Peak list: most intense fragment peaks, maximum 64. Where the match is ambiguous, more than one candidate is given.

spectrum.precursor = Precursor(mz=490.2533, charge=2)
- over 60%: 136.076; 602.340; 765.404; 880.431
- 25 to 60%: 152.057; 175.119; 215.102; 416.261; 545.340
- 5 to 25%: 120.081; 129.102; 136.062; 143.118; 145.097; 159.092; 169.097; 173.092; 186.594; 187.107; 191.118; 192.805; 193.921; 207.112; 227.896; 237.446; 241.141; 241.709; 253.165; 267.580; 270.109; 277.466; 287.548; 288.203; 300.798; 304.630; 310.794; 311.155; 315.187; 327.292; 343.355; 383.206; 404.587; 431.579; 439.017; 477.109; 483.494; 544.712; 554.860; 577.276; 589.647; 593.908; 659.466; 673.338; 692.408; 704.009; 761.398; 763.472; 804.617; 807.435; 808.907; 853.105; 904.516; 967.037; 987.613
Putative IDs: {"VDYWQLR": "firm"}
Mods: none; Elemental formula: C46H66N12O12; Precursor mass error: -0.3 ppm; Intensity explained: 45%; Bonds covered: 6 of 6; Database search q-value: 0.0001; From protein: ubiquitinyl hydrolase 1 (CHLRE_07g336200v5, A0A2K3DKA3); Observed mass: 978.492 Da
Labelled peaks:
m/z 765.404: y5
m/z 880.431: y6
m/z 602.340: y4
m/z 136.076: immonium Y
m/z 416.261: y3
m/z 175.119: y1
m/z 215.102: b2
m/z 187.107: a2
m/z 288.203: y2
m/z 159.092: immonium W
m/z 383.206: y5^2+

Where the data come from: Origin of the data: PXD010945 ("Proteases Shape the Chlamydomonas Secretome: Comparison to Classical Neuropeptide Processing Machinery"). The sample originates from Chlamydomonas reinhardtii. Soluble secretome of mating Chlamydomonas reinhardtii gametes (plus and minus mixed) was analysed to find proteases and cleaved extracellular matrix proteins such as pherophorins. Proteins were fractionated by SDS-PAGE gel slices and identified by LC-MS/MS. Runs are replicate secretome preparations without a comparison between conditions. Experimental condition: material: soluble secretome of mating gametes; extract: SDS-PAGE gel slice, tryptic digest. Cleavage enzyme: trypsin. The peptides were measured on Orbitrap Fusion.